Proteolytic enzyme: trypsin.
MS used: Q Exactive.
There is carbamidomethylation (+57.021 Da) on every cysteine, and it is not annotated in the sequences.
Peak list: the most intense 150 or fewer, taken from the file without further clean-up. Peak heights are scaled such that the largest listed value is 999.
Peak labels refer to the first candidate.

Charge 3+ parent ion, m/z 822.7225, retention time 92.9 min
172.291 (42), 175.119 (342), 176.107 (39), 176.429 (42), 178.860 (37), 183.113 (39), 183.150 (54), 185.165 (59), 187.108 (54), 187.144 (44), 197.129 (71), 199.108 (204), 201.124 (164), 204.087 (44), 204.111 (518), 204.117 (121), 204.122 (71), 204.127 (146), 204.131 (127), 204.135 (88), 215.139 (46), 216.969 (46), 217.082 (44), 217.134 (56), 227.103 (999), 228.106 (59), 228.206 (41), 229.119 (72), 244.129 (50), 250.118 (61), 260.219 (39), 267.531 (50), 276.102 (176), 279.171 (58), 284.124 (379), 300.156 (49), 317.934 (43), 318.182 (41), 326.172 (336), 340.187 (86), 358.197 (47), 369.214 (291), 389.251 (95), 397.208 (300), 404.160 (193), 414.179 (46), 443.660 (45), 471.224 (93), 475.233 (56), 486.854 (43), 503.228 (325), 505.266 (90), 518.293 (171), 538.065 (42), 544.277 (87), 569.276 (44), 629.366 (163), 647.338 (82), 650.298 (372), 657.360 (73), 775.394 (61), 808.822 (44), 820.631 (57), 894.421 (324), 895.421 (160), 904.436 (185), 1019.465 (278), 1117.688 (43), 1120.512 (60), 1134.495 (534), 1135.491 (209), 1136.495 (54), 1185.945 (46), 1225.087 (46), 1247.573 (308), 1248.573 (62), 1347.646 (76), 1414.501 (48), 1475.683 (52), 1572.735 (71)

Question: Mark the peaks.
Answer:
  175.119 y1 +R
  389.251 y3 +TL
  518.293 y4 +E
  647.338 y5 +E
  775.394 y6 +Q
  904.436 y7 +E
  1019.465 y8 +D
  1134.495 y9 +D
  1247.573 y10 +L
  1475.683 y12 +EV
  1572.735 y13 +P
  276.102 b2 +M[+15.9949]Q
  404.160 b3 +Q
  503.228 b4 +V
  650.298 b5 +F
  894.421 b7 +PF
  1120.512 b9 +PE
  475.233 a4
  326.172 internal PEV
  471.224 internal PFPE
  895.421 b7 13C
  1135.491 y9 13C
  1136.495 y9 13C2
  1248.573 y10 13C

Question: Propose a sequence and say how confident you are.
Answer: M[+15.9949]QQVFPFPEVLDDEQEETLR
Confidence in the match: 0.99
Could also be: nothing close

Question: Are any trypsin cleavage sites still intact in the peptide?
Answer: The peptide contains none.